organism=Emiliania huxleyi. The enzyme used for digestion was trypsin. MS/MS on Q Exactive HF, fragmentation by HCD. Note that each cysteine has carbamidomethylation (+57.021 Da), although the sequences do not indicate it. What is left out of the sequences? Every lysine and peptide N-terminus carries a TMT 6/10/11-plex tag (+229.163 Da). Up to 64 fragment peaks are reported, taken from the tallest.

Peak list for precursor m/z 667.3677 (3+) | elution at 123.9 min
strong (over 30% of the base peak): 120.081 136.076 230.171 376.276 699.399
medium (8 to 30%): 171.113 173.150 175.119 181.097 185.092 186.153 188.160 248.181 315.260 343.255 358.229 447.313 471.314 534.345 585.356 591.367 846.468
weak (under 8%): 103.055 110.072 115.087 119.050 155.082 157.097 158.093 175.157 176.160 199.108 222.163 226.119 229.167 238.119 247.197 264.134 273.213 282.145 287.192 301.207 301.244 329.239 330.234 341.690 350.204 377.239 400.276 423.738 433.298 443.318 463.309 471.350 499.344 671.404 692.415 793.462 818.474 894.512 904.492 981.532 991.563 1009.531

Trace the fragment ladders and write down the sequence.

The precursor ion at m/z 667.3677 carries charge 3+, so its neutral mass is 1999.081 Da.

y ladder as read from the C-terminus, with water plus a proton (19.018) as the base:
y1 376.276: +357.258 = K(+229.16)
y2 447.313: +71.037 = A
y3 534.345: +87.032 = S
y4 591.367: +57.022 = G
y5 692.415: +101.048 = T
y6 793.462: +101.047 = T
y7 894.512: +101.050 = T
y8 991.563: +97.051 = P
Delta (MH+ - last y): 1008.53 = a gap, left open

b ladder, read from the N-terminal end, beginning with a proton (1.007):
b1 287.192: +286.185 = G with the terminal +229.16
b2 358.229: +71.037 = A
b3 471.314: +113.085 = L/I
b4 585.356: +114.042 = N
b5 699.399: +114.043 = N
b6 846.468: +147.069 = F
b7 1009.531: +163.063 = Y

So the match is GAINNFYPTTTGSAK, and its mass works out to 1999.078 Da. Telling L from I takes more than these masses.

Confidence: high
Fragment matches: 376.276 (y1 +K), 447.313 (y2 +A), 534.345 (y3 +S), 591.367 (y4 +G), 692.415 (y5 +T), 793.462 (y6 +T), 894.512 (y7 +T), 991.563 (y8 +P), 287.192 (b1 +G), 358.229 (b2 +A), 471.314 (b3 +I), 585.356 (b4 +N), 699.399 (b5 +N), 846.468 (b6 +F), 1009.531 (b7 +Y), 330.234 (a2), 443.318 (a3), 671.404 (a5), 818.474 (a6), 981.532 (a7), 171.113 (int(PT-28)), 181.097 (int(PT-18)), 199.108 (int(PT)), 120.081 (immonium F), 136.076 (immonium Y), 230.171 (cleaved tag)